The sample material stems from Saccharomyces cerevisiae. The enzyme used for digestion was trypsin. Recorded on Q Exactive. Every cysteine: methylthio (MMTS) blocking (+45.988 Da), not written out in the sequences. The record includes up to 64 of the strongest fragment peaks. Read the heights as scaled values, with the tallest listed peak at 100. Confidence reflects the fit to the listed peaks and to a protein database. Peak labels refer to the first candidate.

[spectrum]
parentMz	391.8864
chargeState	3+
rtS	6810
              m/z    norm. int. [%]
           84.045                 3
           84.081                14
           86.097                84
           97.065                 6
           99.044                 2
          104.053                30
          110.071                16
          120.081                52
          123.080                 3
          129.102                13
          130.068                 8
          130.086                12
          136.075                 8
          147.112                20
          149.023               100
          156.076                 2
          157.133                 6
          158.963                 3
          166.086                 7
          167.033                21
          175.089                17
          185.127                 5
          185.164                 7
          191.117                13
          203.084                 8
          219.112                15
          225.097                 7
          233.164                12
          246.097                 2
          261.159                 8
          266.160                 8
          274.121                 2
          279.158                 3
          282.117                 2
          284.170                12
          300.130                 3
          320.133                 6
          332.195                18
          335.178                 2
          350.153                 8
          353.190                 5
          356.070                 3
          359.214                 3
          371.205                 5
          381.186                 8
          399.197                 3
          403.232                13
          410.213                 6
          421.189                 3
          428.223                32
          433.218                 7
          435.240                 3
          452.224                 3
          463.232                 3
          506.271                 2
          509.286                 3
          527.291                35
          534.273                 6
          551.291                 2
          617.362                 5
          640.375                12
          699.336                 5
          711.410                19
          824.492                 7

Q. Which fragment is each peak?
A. 147.112 [y(1)], 284.170 [y(2)], 371.205 [y(3)], 428.223 [y(4)], 527.291 [y(5)], 640.375 [y(6)], 711.410 [y(7)], 824.492 [y(8)], 203.084 [b(2)], 350.153 [b(3)], 463.232 [b(4)], 534.273 [b(5)], 129.102 [y(1)-H2O], 130.086 [y(1)-NH3], 266.160 [y(2)-H2O], 353.190 [y(3)-H2O], 410.213 [y(4)-H2O], 509.286 [y(5)-H2O], 175.089 [a(2)], 435.240 [a(4)], 157.133 [internal LA-CO], 185.127 [internal LA], 191.117 [internal AF-CO], 219.112 [internal AF], 225.097 [internal SH], 233.164 [internal FL-CO], 261.159 [internal FL], 282.117 [internal GSH], 332.195 [internal AFL], 381.186 [internal VGSH], 403.232 [internal AFLA], 84.081 [imm(K-NH3)], 86.097 [imm(L/I)], 104.053 [imm(M)], 110.071 [imm(H)], 120.081 [imm(F)]

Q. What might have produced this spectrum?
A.
1. MAFLAIVGSHK (prob. 0.99)

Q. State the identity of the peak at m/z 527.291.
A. m/z 527.291 corresponds to y(5), i.e. the last 5 residues (VGSHK), charge 1+.